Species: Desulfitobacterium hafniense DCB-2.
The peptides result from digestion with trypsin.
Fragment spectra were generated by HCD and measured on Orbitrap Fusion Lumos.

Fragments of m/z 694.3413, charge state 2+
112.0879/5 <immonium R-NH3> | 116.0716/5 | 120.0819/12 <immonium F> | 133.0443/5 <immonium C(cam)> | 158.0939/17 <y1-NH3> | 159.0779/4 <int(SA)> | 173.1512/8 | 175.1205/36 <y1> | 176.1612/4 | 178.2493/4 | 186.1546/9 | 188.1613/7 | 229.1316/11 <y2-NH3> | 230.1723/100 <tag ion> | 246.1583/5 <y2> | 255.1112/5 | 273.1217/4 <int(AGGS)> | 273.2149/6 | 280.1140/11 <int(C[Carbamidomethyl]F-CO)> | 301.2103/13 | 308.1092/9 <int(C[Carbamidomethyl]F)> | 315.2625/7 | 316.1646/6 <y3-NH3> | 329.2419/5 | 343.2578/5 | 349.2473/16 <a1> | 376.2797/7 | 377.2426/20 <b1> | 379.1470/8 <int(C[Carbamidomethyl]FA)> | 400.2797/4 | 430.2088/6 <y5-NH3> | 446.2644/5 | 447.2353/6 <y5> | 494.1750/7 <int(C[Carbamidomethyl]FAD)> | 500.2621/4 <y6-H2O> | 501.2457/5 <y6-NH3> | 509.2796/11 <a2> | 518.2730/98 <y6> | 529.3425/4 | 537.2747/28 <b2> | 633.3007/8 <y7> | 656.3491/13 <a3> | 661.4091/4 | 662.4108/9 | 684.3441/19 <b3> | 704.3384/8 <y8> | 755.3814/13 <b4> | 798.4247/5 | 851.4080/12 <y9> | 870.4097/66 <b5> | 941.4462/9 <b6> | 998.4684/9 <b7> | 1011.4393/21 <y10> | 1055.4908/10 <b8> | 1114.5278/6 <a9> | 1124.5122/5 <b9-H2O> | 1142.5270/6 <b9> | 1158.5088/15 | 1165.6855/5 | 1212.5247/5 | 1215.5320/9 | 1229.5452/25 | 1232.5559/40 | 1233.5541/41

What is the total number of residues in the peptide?
It has 11 residues.

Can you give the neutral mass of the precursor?
The calculation (m/z − 1.00728) × 2 returns 1386.668 Da.

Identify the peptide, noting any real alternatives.
[TMT6plex]-FC[Carbamidomethyl]FADAGGSAR
Reliability: 0.99

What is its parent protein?
Radical SAM domain protein (Dhaf_3141, B8G0A3), residues 108 to 118.